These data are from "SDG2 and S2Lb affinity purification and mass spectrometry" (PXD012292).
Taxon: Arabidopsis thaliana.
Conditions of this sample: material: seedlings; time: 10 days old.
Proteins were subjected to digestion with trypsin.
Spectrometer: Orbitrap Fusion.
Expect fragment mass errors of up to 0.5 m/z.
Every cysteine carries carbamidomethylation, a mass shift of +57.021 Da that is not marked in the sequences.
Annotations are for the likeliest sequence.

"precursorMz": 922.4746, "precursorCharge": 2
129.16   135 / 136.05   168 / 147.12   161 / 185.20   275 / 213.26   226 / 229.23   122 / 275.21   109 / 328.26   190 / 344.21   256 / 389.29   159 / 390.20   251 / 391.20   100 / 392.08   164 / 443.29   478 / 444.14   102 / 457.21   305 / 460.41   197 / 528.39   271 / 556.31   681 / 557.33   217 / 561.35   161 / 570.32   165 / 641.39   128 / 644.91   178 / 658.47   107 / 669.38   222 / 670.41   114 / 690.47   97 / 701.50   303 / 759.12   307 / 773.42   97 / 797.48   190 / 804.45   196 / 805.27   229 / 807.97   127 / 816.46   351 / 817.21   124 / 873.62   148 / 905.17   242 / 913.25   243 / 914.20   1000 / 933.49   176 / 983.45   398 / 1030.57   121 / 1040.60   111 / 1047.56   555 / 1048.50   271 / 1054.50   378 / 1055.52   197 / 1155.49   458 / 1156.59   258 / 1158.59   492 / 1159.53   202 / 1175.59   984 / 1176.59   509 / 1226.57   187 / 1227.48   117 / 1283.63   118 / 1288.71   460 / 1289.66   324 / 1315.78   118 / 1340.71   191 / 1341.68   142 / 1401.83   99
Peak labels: {"y1 +K": 147.12, "y2 +K": 275.21, "y3 +N": 389.29, "y4 +A": 460.41, "y5 +T": 561.35, "y6 +E": 690.47, "y7 +N": 804.45, "y8 +E": 933.49, "y9 +N": 1047.56, "y10 +Q": 1175.59, "y11 +I": 1288.71, "y11++": 644.91, "y12 +L": 1401.83, "y12++": 701.50, "y13++ +D": 759.12, "y14++ +D": 816.46, "b2 +VL": 213.26, "b3 +D": 328.26, "b4 +D": 443.29, "b5 +L": 556.31, "b6 +I": 669.38, "b7 +Q": 797.48, "b9 +NE": 1040.60, "b11 +NE": 1283.63, "y1-H2O": 129.16, "y9-NH3": 1030.57, "y10-NH3": 1158.59, "a2": 185.20, "a5": 528.39, "a6": 641.39, "b4 isotope": 444.14, "b5 isotope": 557.33, "b6 isotope": 670.41, "y9 isotope": 1048.50, "y10-NH3 isotope": 1159.53, "y10 isotope": 1176.59, "y11 isotope": 1289.66}
Putative peptide: VLDDLIQNENETANKK (confident)
PTMs: none | Formula: C77H130N22O30 | Error: +1.3 ppm | Bond coverage: 14 of 15 | Order not shown by the fragments: V1-L2